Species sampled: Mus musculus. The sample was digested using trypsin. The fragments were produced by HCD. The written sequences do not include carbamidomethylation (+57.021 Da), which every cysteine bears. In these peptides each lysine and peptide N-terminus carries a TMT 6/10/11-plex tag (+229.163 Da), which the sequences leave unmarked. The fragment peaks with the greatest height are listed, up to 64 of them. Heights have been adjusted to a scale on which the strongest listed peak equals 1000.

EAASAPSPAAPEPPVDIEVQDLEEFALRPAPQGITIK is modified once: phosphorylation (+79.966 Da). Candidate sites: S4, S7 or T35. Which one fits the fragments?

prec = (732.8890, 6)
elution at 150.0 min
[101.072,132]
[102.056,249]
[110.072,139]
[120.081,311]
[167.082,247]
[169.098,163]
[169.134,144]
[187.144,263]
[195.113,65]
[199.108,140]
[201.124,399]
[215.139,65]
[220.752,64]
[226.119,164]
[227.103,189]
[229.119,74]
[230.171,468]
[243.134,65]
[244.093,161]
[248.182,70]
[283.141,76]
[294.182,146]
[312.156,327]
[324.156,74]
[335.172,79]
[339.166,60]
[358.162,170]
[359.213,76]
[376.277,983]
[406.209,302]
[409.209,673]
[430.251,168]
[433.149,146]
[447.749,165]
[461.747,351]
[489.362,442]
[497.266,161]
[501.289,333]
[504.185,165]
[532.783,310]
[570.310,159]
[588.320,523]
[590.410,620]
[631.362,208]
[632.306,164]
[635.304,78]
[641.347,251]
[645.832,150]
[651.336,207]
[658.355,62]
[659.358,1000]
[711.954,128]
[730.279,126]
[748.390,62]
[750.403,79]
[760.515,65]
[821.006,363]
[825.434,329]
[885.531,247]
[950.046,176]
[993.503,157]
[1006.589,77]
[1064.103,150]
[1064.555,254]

With the modification on S7 there is a fit to b4 at 588.320 and b5 at 659.358; with it on S4 there is not. S7, not T35, is consistent with y3 at 590.410, y13++ at 821.006 and y14++ at 885.531. The residue carrying it is S7: EAASAPS(ph)PAAPEPPVDIEVQDLEEFALRPAPQGITIK.

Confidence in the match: 99%
Peak identities: 101.072 = Q immonium; 102.056 = E immonium; 120.081 = F immonium; 169.098 = int. AP; 187.144 = int. IT-CO; 195.113 = int. PP; 199.108 = int. PE-CO; 201.124 = int. DI-CO; 215.139 = int. IT; 226.119 = int. PQ; 227.103 = int. PE; 229.119 = int. DI; 230.171 = whole tag; 243.134 = int. IE; 244.093 = int. QD; 283.141 = int. PQG; 294.182 = int. PPV; 312.156 = int. PVD; 324.156 = int. PEP; 358.162 = int. DIE; 359.213 = b1; 376.277 = y1; 409.209 = int. PPVD; 430.251 = b2; 433.149 = int. APS(ph)P; 489.362 = y2; 501.289 = b3; 504.185 = int. PS(ph)PAA; 570.310 = b4-H2O; 588.320 = b4; 590.410 = y3; 631.362 = a5; 635.304 = int. PEPPVD; 641.347 = b5-H2O; 651.336 = int. PPVDIE; 659.358 = b5; 711.954 = y11++; 760.515 = y5; 821.006 = y13++; 825.434 = b7-H3PO4; 885.531 = y14++; 950.046 = y15++; 1006.589 = y16++; 1064.103 = y17++; 1064.555 = b10-H3PO4